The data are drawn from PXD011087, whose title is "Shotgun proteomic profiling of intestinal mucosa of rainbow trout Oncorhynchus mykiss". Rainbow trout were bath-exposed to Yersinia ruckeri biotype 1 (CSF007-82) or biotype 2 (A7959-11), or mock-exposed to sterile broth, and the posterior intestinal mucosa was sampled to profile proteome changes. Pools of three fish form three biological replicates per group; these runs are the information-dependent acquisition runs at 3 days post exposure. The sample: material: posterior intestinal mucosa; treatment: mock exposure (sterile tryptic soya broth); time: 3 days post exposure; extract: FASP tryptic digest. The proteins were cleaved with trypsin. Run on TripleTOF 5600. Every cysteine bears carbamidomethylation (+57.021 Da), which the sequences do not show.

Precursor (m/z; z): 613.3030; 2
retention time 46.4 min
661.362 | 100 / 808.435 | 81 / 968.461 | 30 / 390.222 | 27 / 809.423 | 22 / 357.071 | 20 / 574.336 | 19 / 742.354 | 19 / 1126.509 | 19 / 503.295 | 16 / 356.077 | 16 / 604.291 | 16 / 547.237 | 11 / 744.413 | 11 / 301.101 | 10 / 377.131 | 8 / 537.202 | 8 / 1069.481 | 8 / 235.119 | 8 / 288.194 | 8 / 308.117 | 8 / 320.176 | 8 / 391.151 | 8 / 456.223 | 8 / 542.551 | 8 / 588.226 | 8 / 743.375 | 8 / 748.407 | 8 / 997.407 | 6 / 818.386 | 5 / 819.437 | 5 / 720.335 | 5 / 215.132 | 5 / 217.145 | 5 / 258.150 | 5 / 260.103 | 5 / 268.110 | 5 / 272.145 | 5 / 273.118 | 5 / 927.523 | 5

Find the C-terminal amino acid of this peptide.
That is arginine (R).

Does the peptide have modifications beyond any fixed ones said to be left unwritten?
No reportable modification.

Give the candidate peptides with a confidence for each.
VGTCFSALASGR (confidence 99%)

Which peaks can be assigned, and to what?
  258.150 b(3)
  503.295 y(5)
  547.237 b(5)-H2O
  574.336 y(6)
  604.291 precursor-H2O++
  661.362 y(7)
  808.435 y(8)
  818.386 b(8)-H2O
  968.461 y(9)
  1126.509 y(11)

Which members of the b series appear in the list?
b3.